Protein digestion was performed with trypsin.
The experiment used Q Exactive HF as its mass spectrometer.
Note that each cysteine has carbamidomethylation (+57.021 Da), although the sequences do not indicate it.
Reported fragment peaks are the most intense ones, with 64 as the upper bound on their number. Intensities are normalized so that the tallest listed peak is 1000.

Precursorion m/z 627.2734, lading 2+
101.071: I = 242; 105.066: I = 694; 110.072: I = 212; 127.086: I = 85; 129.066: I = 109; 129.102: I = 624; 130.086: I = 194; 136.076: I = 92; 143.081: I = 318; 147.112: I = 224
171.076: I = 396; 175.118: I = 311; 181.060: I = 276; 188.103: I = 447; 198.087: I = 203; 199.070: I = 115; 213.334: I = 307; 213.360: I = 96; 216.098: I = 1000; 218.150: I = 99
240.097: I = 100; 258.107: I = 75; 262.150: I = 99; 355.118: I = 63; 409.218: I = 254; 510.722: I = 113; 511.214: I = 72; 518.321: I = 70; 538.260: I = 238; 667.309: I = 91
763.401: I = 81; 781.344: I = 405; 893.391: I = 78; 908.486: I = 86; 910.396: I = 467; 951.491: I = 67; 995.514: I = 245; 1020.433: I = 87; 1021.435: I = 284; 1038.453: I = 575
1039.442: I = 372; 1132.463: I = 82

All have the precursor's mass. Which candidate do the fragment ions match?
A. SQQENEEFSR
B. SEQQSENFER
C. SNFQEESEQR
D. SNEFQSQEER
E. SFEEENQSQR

The answer is A. The matched b and y ions number 9 for A, 2 for B, 1 for C, 1 for D and 1 for E.

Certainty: 99%
Peak assignments: y(1) 175.118; y(2) 262.150; y(3) 409.218; y(4) 538.260; y(5) 667.309; y(6) 781.344; y(7) 910.396; y(8) 1038.453; b(2) 216.098; y(8)-H2O 1020.433; y(8)-NH3 1021.435; y(8)-H2O^2 510.722; y(8)-NH3^2 511.214; b(2)-H2O 198.087; b(2)-NH3 199.070; a(2) 188.103; internal QE-H2O 240.097; internal QE 258.107; immonium Q 101.071